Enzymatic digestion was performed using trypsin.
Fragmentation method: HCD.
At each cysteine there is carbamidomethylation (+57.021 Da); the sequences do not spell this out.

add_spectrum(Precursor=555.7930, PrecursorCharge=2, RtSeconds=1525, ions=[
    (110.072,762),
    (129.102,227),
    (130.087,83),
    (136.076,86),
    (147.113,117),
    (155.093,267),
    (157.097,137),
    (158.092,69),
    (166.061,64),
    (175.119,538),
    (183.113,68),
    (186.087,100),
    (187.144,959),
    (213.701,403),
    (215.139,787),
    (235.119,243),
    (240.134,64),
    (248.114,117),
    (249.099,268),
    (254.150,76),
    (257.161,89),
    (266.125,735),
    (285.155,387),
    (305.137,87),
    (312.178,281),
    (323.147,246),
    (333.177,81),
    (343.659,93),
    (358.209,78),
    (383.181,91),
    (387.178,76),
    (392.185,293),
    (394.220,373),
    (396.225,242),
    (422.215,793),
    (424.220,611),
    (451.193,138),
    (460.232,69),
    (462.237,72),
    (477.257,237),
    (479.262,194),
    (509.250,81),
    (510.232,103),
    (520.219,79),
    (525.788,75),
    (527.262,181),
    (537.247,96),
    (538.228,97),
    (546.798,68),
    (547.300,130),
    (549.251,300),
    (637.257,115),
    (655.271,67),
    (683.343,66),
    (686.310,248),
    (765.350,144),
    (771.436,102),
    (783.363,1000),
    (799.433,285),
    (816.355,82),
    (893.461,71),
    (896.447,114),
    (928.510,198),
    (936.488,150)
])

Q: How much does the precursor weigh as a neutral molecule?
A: 1109.571 Da = 2 × (m/z − 1.00728).

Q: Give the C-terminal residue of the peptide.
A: Lysine, written K.

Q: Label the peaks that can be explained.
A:
110.072: Imm-H
129.102: y1-H2O
130.087: y1-NH3
147.113: y1
187.144: a2
215.139: b2
235.119: int(PH)
266.125: y5-H2O²⁺
333.177: y3
343.659: y6²⁺
383.181: y7-H2O²⁺
392.185: y7²⁺
451.193: int(PHTD)
549.251: y5
637.257: int(PHTDGE)
686.310: y6
765.350: y7-H2O
783.363: y7
896.447: y8

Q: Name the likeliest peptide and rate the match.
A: TLIPHTDGEK
Confidence in the match: 0.99